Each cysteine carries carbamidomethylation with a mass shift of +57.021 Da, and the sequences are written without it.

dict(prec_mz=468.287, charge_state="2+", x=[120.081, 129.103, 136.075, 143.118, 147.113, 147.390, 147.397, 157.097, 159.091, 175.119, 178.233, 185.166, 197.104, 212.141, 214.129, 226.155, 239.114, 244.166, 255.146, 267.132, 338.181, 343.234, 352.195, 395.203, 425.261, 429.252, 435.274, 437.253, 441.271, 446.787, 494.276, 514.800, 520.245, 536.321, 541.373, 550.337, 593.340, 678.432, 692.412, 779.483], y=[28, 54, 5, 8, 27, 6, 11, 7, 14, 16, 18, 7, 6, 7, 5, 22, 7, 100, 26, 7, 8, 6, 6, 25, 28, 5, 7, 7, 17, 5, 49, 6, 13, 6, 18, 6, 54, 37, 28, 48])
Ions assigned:
mz,ion
129.103,a(1)+
147.113,y(1)+
157.097,b(1)+
226.155,y(2)-H2O+
239.114,internal TH
244.166,y(2)+
338.181,internal THV
343.234,y(3)+
395.203,b(3)+
435.274,internal HVVV
437.253,internal THVV
494.276,b(4)+
541.373,y(5)+
593.340,b(5)+
678.432,y(6)+
692.412,b(6)+
779.483,y(7)+
Call: [+43.0058]-ITHVVVPK
P(correct): 0.85
Mods: carbamylation on the N-terminus | Formula: C43H74N12O11 | Calculated monoisotopic mass: 934.5600 Da | Share of listed intensity explained: 66% | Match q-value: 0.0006 | Observed mass: 934.559 Da | Order not shown by the fragments: none

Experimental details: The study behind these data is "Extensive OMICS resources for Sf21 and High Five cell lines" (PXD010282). The study's record names Spodoptera frugiperda and Trichoplusia ni. Digestion of the proteins employed trypsin. These are deconvoluted peaks, so an ion of higher charge, the precursor included, can appear at its 1+ m/z.